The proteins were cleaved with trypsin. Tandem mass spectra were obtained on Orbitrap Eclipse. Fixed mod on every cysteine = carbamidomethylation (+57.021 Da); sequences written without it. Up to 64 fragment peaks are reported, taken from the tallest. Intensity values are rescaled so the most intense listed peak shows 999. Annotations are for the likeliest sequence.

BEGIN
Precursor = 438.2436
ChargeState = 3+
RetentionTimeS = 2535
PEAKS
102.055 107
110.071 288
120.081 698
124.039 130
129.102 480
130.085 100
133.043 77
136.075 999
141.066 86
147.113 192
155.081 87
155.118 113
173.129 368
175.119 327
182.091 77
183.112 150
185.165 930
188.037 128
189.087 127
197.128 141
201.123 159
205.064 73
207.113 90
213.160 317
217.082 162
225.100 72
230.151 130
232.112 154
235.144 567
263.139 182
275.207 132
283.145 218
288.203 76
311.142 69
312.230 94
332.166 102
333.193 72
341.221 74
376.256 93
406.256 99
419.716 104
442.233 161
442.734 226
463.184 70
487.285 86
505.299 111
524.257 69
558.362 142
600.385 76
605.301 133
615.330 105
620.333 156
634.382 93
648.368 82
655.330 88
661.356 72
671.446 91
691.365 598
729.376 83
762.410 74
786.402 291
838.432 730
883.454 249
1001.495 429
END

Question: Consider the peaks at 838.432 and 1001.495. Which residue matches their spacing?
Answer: The observed gap, 163.063, agrees with the residue mass of tyrosine (Y), 163.063.

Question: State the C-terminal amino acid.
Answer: Lysine, symbol K.

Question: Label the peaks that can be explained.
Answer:
mz,ion
136.075,immonium Y
185.165,a(2)+
838.432,y(7)+
120.081,immonium F
691.365,y(6)+
235.144,int(VY-CO)
129.102,y(1)-H2O+
1001.495,y(8)+
213.160,b(2)+
283.145,int(YF-CO)
147.113,y(1)+
263.139,int(VY)
275.207,y(2)+
230.151,int(TK)
505.299,y(4)+
102.055,immonium E
419.716,y(7)++
130.085,y(1)-NH3+
312.230,b(3)+
376.256,y(3)+
487.285,y(4)-H2O+
463.184,int(FADE)
311.142,int(YF)

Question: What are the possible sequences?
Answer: VIVYFADETKK (very high)

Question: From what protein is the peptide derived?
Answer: DNA-directed RNA polymerase II RPB5 (POLR2E, A0A125YNC1), residues 66 to 76.

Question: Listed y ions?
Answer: y1, y2, y3, y4, y6, y7 and y8.